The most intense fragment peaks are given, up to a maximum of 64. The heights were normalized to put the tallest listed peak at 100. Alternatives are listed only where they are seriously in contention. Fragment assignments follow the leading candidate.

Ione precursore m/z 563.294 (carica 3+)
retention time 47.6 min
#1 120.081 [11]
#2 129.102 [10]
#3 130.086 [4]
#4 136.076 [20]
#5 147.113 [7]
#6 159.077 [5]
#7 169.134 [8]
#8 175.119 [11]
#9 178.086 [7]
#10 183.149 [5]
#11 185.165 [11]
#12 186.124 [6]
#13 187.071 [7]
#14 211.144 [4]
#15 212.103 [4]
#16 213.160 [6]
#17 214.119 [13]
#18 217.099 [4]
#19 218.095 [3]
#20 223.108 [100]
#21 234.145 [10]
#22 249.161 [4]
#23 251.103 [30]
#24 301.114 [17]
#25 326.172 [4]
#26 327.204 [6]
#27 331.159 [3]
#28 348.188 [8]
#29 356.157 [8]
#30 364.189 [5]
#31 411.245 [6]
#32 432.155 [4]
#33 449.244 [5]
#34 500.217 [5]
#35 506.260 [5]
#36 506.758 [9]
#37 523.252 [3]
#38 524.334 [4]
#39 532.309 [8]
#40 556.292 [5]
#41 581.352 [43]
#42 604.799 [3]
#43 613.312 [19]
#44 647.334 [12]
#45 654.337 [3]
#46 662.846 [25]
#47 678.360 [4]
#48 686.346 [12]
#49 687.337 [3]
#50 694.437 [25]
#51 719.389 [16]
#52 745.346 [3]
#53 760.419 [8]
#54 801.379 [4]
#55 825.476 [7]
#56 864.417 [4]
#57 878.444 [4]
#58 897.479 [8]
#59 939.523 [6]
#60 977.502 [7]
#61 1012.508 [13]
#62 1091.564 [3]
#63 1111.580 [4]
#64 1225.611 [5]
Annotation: 147.113 (y1); 234.145 (y2); 348.188 (y3); 532.309 (y5); 647.334 (y6); 760.419 (y7); 897.479 (y8); 449.244 (y8^2); 1012.508 (y9); 506.758 (y9^2); 1111.580 (y10); 556.292 (y10^2); 1225.611 (y11); 613.312 (y11^2); 662.846 (y12^2); 719.389 (y13^2); 251.103 (b2); 364.189 (b3); 129.102 (y1-H2O); 130.086 (y1-NH3); 331.159 (y3-NH3); 604.799 (y11-NH3^2); 654.337 (y12-NH3^2); 223.108 (a2); 159.077 (DA-CO internal); 185.165 (IV-CO internal); 186.124 (VN-CO internal); 187.071 (DA internal); 213.160 (IV internal); 214.119 (VN internal); 327.204 (IVN internal); 136.076 (immonium Y)
Suggested sequence: SYIVNVDHIDAINSK
Chance of being right: 0.99
PTMs: none | Chemical formula: C74H118N20O25 | Intensity explained: 62% | Cleavages seen: 12 of 14 | Measured neutral mass: 1686.860 Da | Residues whose order the peaks leave open: S1-Y2, A11-I12

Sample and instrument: The sample material stems from Maribacter sp. MAR_2009_72. Sample conditions: strain: MAR_2009_72 (DSM 29384); material: cells; medium: HaHa_100V with 0.3 g/L casamino acids; treatment: galactose; dose: 2 g/L; time: harvest at OD600 0.25. The digest was prepared with trypsin. The mass spectrometer used was Q Exactive HF, with HCD as the fragmentation method.